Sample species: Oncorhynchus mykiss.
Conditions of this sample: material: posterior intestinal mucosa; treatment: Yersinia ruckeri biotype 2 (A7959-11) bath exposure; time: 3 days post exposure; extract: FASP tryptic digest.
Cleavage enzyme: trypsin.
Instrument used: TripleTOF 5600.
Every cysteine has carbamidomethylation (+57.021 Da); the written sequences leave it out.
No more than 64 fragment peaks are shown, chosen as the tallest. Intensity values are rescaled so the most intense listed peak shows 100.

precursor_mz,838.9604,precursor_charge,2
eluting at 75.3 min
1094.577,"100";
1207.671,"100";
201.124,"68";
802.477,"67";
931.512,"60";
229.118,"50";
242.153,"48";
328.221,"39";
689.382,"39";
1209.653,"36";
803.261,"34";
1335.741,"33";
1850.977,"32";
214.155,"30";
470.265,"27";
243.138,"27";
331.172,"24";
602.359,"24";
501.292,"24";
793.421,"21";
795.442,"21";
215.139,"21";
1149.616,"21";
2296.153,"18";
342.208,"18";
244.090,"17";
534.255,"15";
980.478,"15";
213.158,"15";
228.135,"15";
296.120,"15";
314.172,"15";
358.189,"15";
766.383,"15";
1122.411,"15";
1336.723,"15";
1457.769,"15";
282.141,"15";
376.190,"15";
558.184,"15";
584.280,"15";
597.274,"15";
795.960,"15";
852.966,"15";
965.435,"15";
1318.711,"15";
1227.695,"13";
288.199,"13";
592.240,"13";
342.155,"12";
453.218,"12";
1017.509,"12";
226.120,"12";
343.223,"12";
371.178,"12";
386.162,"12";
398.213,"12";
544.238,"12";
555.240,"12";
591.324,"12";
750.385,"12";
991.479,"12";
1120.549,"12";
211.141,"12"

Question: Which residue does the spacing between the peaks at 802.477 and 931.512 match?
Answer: The interval measures 129.035 and matches glutamate (E), residue mass 129.043.

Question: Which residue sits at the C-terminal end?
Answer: R (arginine).

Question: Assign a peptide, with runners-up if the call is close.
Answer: DILQLYELSTGGLVR (prob. 99%)

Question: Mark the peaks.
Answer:
201.124	a2
228.135	int GGL
229.118	b2
342.208	b3
470.265	b4
534.255	int QLYE
602.359	y6
689.382	y7
802.477	y8
931.512	y9
1094.577	y10
1207.671	y11
1318.711	y12-NH3
1335.741	y12

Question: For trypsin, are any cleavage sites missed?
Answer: There are none.

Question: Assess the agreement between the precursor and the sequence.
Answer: The deviation from the calculated m/z of 838.9645 is -4.9 ppm.

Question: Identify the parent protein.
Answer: Prolyl endopeptidase (A0A8C7U7D9), residues 378 to 392 (shared; other genes: 9).

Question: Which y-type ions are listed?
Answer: y6, y7, y8, y9, y10, y11 and y12.